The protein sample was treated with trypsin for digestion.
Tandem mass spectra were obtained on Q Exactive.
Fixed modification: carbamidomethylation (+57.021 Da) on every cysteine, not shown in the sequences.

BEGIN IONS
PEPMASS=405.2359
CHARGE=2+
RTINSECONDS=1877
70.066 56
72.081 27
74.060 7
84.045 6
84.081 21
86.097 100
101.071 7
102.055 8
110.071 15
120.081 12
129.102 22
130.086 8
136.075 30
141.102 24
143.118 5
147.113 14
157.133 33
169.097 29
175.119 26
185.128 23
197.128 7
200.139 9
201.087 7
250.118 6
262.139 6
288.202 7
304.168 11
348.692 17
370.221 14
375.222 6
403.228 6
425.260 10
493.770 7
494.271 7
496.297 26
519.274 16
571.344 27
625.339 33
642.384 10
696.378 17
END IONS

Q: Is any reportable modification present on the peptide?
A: No modification to report.

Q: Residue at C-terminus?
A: R = arginine.

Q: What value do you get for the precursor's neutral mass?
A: The m/z less the proton mass (1.00728), all multiplied by 2, is 808.457 Da.

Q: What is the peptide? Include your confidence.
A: LAEAHIR
Estimated confidence: 99%

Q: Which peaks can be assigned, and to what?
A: E-H2O immonium = 84.045, L/I immonium = 86.097, E immonium = 102.055, H immonium = 110.071, a2 = 157.133, y1 = 175.119, b2 = 185.128, internal AE = 201.087, y2 = 288.202, y5-H2O^2+ = 304.168, y6^2+ = 348.692, y3 = 425.260, y4 = 496.297, y5 = 625.339, y6 = 696.378

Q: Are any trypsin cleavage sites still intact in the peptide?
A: None present.